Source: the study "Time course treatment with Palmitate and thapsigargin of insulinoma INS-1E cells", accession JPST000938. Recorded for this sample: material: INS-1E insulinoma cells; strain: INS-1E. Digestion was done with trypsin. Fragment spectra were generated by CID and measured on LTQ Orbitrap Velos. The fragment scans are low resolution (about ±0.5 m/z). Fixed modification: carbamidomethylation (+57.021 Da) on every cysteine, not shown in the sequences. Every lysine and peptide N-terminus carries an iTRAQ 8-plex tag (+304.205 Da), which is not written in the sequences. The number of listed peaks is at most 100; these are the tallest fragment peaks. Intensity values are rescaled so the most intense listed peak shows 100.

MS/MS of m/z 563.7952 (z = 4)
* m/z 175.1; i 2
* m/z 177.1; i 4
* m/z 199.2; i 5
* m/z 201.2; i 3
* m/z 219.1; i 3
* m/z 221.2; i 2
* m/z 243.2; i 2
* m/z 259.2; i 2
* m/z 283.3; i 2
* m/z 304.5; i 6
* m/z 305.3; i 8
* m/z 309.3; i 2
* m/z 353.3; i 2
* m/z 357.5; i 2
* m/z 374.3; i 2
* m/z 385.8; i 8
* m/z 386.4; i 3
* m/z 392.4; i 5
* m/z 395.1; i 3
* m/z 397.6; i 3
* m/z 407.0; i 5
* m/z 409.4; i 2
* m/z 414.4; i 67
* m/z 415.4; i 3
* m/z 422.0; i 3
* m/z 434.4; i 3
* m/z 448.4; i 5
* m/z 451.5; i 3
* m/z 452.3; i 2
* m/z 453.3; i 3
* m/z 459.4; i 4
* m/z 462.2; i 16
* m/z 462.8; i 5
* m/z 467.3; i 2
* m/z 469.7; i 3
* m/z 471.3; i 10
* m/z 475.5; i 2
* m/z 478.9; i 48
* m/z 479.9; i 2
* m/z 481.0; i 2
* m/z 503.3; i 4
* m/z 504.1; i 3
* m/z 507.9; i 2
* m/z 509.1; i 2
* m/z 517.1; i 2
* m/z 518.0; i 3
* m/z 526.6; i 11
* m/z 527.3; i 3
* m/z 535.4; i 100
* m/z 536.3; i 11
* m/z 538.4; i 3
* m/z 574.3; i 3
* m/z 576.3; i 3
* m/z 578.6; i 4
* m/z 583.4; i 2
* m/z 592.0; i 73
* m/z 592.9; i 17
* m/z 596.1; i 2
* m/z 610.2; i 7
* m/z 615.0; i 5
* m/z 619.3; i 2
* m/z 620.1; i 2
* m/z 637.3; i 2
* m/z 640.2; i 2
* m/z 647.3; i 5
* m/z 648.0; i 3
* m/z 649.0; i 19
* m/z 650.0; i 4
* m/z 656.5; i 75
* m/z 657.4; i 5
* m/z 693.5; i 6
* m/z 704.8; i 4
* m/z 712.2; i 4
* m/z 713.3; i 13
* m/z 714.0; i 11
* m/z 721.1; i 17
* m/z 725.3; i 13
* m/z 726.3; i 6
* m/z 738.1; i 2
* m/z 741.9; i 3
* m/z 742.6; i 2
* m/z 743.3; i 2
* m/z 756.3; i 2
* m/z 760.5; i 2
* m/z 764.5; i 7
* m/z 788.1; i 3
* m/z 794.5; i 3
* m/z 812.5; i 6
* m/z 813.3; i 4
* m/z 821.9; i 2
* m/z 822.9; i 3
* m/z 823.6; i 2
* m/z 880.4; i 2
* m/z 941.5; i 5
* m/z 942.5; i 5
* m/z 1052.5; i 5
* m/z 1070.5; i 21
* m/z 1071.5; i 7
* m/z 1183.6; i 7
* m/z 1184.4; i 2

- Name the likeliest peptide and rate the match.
  SW[+31.9898]DSEEILEGYKR (prob. 90%)

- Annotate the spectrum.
  y1: 175.1
y3^2: 385.8
y4^2: 414.4
y5^2: 478.9
y6^2: 535.4
y7^2: 592.0
y8^2: 656.5
y9^2: 721.1
y10^2: 764.5
b1: 392.4
b2: 610.2
b3: 725.3
b4: 812.5
b5: 941.5
b5^2: 471.3
b6: 1070.5
b7: 1183.6
b8^2: 649.0
b9^2: 713.3
b3+i: 726.3
b4+i: 813.3
b6+i: 1071.5
b7+i: 1184.4

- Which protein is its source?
  Asparagine--tRNA ligase, cytoplasmic (Nars1, F1LPV0, Rattus norvegicus), residues 490 to 502; the same sequence is also encoded elsewhere (other genes: 1).

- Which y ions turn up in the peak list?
  y1, y3, y4, y5, y6, y7, y8, y9 and y10.